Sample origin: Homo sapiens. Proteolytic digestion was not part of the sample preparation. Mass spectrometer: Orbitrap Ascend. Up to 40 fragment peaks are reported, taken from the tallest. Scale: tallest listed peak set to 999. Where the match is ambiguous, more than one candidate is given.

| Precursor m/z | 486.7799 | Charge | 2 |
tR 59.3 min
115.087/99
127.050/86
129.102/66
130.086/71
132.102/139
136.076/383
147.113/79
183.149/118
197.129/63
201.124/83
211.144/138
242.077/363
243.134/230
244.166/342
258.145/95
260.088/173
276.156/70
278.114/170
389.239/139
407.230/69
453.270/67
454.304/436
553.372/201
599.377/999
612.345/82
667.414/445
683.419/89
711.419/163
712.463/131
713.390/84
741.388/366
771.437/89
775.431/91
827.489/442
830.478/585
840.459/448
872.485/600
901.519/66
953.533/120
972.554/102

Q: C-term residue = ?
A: It is lysine (K).

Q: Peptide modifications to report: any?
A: None.

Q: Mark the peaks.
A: {"y1": 147.113, "y2": 244.166, "y4": 454.304, "y5": 553.372, "y6": 667.414, "y7": 830.478, "y8": 901.519, "y1-H2O": 129.102, "y1-NH3": 130.086, "y7-NH3^2": 407.230, "a2": 115.087, "precursor": 972.554, "immonium Y": 136.076}

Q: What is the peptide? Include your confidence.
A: {"AAYNVPLPK": "99%"}